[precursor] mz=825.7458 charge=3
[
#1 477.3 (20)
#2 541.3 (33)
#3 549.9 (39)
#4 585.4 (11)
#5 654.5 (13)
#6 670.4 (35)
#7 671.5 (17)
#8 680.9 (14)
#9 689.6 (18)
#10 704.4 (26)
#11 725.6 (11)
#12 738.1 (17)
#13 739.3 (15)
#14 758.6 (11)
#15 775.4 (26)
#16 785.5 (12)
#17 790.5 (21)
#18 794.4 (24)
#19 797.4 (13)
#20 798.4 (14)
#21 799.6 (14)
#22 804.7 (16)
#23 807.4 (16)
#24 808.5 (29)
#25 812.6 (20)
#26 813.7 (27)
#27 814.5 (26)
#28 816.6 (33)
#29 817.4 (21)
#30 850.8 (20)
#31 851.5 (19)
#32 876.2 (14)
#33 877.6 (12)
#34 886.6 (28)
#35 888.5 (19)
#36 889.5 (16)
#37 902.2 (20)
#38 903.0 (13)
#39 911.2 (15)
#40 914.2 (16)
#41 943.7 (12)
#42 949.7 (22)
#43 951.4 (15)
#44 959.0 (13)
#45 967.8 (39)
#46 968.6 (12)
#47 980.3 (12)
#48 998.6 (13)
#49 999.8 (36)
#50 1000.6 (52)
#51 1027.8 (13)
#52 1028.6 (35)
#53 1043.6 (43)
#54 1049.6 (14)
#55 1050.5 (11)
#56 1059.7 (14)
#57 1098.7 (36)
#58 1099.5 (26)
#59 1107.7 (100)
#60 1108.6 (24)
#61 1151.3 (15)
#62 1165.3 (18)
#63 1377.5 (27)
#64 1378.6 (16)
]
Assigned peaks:
- y4+, 477.3
- y6+, 704.4
- y7+, 775.4
- y8+, 888.5
- y10+, 1098.7
- y10++, 549.9
- y11++, 585.4
- y18++, 998.6
- b12++, 689.6
- b13++, 738.1
- b14++, 794.4
- b16++, 886.6
- b17++, 943.7
- b18++, 999.8
- b19++, 1043.6
- b20++, 1107.7
- b21++, 1151.3
- b14-H2O++, 785.5
- b16-H2O++, 877.6
- y10+ iso1, 1099.5
Rank 1: DYNSNADLHYLAPILANLSQSR [99%]
Modified residues: none
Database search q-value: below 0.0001
Measured neutral mass: 2474.216 Da

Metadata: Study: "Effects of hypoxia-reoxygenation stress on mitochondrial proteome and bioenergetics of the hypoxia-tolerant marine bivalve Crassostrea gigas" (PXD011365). Origin (species): Magallana gigas. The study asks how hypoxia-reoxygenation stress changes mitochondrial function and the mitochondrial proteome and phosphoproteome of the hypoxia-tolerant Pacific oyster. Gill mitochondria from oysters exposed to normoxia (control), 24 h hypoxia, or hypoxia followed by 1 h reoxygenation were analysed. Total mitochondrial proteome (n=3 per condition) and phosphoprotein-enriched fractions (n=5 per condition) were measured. Protein digestion was performed with trypsin. Expect fragment mass errors of up to 0.5 m/z.